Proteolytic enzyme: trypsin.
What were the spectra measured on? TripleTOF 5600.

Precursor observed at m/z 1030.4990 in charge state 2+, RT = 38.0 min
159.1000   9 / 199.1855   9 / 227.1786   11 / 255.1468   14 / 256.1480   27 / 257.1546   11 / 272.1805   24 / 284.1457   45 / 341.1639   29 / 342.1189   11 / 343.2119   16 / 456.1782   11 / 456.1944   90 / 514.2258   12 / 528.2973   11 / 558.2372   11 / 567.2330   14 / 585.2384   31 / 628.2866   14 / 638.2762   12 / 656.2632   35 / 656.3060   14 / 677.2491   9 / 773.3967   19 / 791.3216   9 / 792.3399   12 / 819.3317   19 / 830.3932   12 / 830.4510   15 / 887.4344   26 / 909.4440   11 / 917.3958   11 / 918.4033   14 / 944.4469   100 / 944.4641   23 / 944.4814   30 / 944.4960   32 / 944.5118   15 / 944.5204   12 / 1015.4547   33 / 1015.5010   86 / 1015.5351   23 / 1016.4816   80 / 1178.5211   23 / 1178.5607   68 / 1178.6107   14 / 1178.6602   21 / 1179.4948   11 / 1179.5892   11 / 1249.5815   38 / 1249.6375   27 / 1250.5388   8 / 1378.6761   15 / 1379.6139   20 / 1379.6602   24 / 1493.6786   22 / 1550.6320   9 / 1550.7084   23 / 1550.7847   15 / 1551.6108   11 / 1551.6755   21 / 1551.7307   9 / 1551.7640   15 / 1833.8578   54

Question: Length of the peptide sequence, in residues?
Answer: 21 amino acid residues.

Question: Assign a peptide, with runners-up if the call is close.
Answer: ILPWGDEAYAGGGSSAANAPR
Probability correct: 0.99

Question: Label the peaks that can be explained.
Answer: [(944.4469, "y11"), (456.1944, "int. PWGD"), (1015.5010, "y12"), (1178.5607, "y13"), (1833.8578, "y19"), (1249.5815, "y14"), (585.2384, "int. PWGDE"), (341.1639, "int. PWG"), (887.4344, "y10"), (272.1805, "y2"), (1379.6602, "y15 iso1"), (1550.7084, "y17"), (1493.6786, "y16"), (773.3967, "y8"), (343.2119, "y3"), (1378.6761, "y15"), (255.1468, "y2-NH3"), (830.3932, "y9"), (227.1786, "b2"), (528.2973, "y5"), (917.3958, "y19(2+)"), (199.1855, "a2")]

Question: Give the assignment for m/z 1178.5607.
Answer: The annotation at m/z 1178.5607 is y13, which stands for the last 13 residues (YAGGGSSAANAPR), charge 1+.

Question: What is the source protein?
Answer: Ricin B-like lectin R40C1 (R40C1_1, A0A317YG24, Zea mays), residues 201 to 221.

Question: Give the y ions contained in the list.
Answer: y2, y3, y5, y8, y9, y10, y11, y12, y13, y14, y15, y16, y17 and y19.

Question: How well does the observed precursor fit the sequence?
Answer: We calculate m/z 1030.4952, so the error is +3.7 ppm.